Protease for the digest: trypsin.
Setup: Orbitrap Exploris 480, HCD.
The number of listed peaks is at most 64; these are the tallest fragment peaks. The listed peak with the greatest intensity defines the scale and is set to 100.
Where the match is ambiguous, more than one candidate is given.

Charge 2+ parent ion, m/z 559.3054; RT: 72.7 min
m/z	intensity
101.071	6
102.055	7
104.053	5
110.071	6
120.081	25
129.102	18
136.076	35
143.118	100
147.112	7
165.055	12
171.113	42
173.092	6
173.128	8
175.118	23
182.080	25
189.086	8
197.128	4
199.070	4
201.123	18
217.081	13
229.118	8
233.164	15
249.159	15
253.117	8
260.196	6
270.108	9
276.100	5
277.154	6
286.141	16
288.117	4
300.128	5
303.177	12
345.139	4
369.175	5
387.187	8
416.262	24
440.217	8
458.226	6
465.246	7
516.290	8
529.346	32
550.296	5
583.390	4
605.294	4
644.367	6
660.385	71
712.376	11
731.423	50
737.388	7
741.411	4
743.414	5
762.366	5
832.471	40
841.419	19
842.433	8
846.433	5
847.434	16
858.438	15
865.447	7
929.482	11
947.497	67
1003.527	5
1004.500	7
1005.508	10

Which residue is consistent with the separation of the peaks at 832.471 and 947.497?
The gap comes to 115.026. The residue that fits is aspartate (D), residue mass 115.027.

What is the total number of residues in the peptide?
Its length is 10 residues.

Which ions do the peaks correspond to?
175.118 y(1), 303.177 y(2), 416.262 y(3), 529.346 y(4), 660.385 y(5), 731.423 y(6), 832.471 y(7), 947.497 y(8), 171.113 b(2), 286.141 b(3), 387.187 b(4), 458.226 b(5), 929.482 y(8)-H2O, 465.246 y(8)-H2O(2+), 369.175 b(4)-H2O, 440.217 b(5)-H2O, 143.118 a(2), 550.296 parent-H2O(2+), 173.092 int. TA, 189.086 int. DT-CO, 199.070 int. DT-H2O, 201.123 int. LD-CO, 217.081 int. DT, 229.118 int. LD, 270.108 int. DTA-H2O, 288.117 int. DTA, 101.071 imm. Q, 104.053 imm. M

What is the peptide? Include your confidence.
GLDTAMLLQR (prob. 0.99)
Further peaks fit a co-eluting peptide: IFDNILNNR, 2+, precursor 559.80. Ions: 516.290 y(4), 743.414 y(6), 858.438 y(7), 1005.508 y(8)